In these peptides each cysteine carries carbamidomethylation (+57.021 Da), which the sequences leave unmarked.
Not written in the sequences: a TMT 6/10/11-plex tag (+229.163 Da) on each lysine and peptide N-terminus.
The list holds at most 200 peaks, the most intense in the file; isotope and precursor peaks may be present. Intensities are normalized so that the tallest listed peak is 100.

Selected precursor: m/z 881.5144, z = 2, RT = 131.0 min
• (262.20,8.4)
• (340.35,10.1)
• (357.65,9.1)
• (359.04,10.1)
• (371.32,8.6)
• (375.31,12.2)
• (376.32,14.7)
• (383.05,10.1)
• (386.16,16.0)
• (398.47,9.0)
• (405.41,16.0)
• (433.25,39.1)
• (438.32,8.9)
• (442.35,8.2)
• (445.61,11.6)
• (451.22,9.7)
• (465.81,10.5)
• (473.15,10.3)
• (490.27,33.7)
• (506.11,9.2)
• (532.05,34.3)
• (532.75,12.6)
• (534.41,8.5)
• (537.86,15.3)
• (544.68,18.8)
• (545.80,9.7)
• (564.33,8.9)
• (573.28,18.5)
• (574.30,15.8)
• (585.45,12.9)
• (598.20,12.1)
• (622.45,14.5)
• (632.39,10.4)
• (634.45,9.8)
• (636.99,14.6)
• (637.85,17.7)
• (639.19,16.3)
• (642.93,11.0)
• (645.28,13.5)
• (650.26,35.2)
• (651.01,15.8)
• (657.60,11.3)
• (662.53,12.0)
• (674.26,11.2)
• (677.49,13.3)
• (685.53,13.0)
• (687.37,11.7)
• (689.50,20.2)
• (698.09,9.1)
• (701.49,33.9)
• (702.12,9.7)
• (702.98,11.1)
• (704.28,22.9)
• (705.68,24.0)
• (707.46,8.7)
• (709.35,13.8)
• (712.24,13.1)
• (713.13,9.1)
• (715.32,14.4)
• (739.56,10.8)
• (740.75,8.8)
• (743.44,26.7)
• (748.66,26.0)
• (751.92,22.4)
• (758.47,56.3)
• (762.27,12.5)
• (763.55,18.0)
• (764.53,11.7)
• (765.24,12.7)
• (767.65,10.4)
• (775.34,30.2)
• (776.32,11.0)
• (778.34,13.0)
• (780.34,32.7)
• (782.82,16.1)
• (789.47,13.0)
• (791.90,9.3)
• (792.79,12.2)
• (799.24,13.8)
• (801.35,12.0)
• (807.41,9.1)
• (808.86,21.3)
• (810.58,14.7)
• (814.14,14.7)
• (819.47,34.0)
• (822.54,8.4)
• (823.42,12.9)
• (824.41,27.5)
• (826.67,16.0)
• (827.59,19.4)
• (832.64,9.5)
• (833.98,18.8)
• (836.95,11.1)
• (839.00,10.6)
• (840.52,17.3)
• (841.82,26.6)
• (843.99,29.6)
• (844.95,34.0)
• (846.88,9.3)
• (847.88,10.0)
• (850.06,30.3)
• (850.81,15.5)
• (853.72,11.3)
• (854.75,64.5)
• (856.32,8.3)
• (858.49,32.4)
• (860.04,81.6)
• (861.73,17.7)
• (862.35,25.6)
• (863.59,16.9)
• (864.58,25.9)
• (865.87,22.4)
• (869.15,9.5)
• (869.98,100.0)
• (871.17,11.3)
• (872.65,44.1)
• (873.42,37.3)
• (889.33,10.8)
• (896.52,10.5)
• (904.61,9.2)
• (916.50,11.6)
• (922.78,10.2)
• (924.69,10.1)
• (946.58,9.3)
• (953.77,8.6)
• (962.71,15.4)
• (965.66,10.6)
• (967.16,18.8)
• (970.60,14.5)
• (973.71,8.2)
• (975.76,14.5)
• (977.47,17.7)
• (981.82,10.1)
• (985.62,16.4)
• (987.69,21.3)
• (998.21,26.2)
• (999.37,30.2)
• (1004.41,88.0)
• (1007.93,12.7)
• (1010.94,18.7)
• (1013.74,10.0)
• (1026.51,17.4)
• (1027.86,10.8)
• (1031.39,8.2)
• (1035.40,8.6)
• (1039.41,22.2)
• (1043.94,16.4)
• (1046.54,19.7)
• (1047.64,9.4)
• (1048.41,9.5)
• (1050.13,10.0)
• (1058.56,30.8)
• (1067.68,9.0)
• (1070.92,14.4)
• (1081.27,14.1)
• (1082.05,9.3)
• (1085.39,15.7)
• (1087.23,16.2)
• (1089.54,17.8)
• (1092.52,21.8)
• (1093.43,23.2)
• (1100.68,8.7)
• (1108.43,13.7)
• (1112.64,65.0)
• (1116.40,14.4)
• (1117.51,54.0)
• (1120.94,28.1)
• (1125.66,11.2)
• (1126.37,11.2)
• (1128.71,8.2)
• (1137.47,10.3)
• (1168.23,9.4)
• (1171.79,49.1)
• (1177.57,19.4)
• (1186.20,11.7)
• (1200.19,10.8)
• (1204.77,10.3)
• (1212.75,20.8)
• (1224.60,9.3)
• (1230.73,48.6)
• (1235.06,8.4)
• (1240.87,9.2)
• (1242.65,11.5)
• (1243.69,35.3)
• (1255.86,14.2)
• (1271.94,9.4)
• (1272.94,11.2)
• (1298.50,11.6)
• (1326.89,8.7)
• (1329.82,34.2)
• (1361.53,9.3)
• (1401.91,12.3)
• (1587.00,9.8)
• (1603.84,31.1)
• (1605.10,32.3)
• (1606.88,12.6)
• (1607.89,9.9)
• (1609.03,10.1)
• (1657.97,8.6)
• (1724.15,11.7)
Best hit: METLANDILVGK, probability 0.99
Error: +1.7 ppm
Organism: Paratrimastix pyriformis
Measured neutral mass: 1761.014 Da
Stretches of unproven order: none
Annotated peaks: y1 = 376.32; y2 = 433.25; y3 = 532.05; y4 = 645.28; y5 = 758.47; y7 = 987.69; y8 = 1058.56; y9 = 1171.79; y11 = 1401.91; y11++ = 701.49; b2 = 490.27; b4 = 704.28; b5 = 775.34; b6 = 889.33; b7 = 1004.41; b8 = 1117.51; b9 = 1230.73; b10 = 1329.82; b3-H2O = 573.28; precursor-H2O++ = 872.65; b5 isotope = 776.32

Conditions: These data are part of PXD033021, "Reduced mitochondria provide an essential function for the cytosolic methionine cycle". The biological material was derived from Paratrimastix pyriformis. The sample: material: cells; tmt channels: differential centrifugation subcellular fractions (LOPIT). The sample was digested using trypsin. Spectra from Orbitrap Fusion, fragmentation method CID. MS2 resolution: low (0.5 m/z tolerance).